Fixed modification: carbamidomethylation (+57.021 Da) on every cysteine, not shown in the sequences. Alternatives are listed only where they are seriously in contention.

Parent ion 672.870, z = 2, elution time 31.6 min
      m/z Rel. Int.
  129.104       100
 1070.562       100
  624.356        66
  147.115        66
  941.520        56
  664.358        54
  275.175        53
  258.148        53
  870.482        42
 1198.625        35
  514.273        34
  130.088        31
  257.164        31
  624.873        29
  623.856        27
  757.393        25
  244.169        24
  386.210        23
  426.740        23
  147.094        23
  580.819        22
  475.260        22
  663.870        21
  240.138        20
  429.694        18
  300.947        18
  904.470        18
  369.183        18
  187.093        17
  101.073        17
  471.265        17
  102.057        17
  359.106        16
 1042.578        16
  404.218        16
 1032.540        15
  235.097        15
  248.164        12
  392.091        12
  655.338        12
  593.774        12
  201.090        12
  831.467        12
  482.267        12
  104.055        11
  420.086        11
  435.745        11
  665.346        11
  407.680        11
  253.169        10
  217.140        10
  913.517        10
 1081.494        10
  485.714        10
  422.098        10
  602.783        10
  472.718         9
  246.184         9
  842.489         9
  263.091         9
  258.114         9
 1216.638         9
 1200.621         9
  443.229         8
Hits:
- LREDAATLAEQK (confidence 99%)
Modifications: none
Calculated monoisotopic mass: 1343.7045 Da
Bond coverage: 6 of 11
Protein's organism: Carnobacterium maltaromaticum
Measured neutral mass: 1343.725 Da
Order not fixed by the main ion series: L1-D4, A5-T7
Identified fragments:
* 101.073 = immonium Q
* 102.057 = immonium E
* 129.104 = y1-H2O
* 130.088 = y1-NH3
* 147.115 = y1
* 201.090 = int AE
* 253.169 = b2-NH3
* 257.164 = y2-H2O
* 258.114 = int EQ
* 258.148 = y2-NH3
* 275.175 = y2
* 386.210 = y3-H2O
* 404.218 = y3
* 426.740 = b8-H2O²⁺
* 435.745 = b8²⁺
* 471.265 = b9²⁺
* 475.260 = y4
* 514.273 = b4
* 663.870 = parent-H2O²⁺
* 664.358 = parent-NH3²⁺
* 757.393 = b7
* 831.467 = y8
* 842.489 = a8
* 870.482 = b8
* 941.520 = b9
* 1070.562 = b10
* 1198.625 = b11

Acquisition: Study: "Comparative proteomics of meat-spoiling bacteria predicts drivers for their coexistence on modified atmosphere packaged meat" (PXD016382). Experimental condition: material: bacterial cells; medium: meat simulation medium; time: exponential growth phase. The digest was prepared with trypsin. Instrument: Q Exactive HF-X, HCD.